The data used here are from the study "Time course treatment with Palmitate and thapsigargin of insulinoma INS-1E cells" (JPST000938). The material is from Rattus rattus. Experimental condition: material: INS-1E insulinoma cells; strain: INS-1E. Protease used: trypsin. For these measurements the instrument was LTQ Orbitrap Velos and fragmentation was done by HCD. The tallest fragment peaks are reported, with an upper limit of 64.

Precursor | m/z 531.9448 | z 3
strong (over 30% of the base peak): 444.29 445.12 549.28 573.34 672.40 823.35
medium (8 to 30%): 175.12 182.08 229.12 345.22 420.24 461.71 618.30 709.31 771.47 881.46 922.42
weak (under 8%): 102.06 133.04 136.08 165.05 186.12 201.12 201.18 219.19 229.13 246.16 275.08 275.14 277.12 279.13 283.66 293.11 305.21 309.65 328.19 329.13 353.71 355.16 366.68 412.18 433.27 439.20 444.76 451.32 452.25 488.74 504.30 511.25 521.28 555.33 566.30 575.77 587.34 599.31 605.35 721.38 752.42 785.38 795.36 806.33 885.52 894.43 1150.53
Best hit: (itraq8)-DEC(cam)NVVEVVAR (prob. 0.99)
Monoisotopic mass: 1592.8135 Da | Mass error: -0.6 ppm | Matched intensity: 69% | Bonds covered: 10 of 10 | Neutral mass: 1592.813 Da | Order not shown by the fragments: none
Marked peaks: immonium E 102.06, immonium C(cam) 133.04, y1 175.12, internal VE-28 201.12, internal VE 229.12, y2-17 229.13, y2 246.16, internal C(cam)N 275.08, tag ion 305.21, internal VVE 328.19, y3 345.22, b1 420.24, y4 444.29, a2 521.28, b2 549.28, y5-18 555.33, y5 573.34, y6 672.40, b3 709.31, y7 771.47, a4 795.36, b4-17 806.33, b4 823.35, y8 885.52, a5 894.43, b5 922.42, b7 1150.53